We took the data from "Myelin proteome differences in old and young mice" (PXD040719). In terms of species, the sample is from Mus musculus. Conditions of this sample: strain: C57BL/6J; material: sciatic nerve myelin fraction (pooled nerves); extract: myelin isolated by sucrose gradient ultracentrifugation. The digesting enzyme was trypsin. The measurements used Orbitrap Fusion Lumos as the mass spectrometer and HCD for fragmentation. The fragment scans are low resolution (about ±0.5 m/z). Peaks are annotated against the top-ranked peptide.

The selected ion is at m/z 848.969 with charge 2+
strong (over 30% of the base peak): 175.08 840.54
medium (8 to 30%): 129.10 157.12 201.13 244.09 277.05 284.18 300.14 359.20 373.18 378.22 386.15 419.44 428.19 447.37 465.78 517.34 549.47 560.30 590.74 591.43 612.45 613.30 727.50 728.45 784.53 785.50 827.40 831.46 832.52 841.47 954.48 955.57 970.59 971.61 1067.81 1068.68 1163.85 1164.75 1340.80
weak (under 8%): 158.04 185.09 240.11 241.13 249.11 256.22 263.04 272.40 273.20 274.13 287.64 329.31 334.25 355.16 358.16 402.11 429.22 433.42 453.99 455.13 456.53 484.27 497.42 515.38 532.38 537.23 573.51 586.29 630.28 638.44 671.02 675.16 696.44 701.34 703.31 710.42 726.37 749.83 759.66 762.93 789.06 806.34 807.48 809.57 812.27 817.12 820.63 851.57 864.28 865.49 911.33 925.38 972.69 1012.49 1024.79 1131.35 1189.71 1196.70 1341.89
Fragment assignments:
m/z 517.34: y6
m/z 970.59: y10
m/z 1340.80: y14
m/z 671.02: y14^2
m/z 612.45: b6
m/z 727.50: b7
m/z 1024.79: b10
m/z 1068.68: y11-NH3
m/z 710.42: b7-NH3
m/z 129.10: a1
m/z 329.31: a3
m/z 728.45: b7 13C
m/z 971.61: y10 13C
m/z 1341.89: y14 13C
Proposed peptides: {"RTVPTGDLALRPGTVSG": "99%"}
Elemental formula: C72H125N23O24
Calculated mass: 1695.9268 Da
Matched intensity: 17%
Backbone bonds with an ion: 5 of 16
Organism: Mus musculus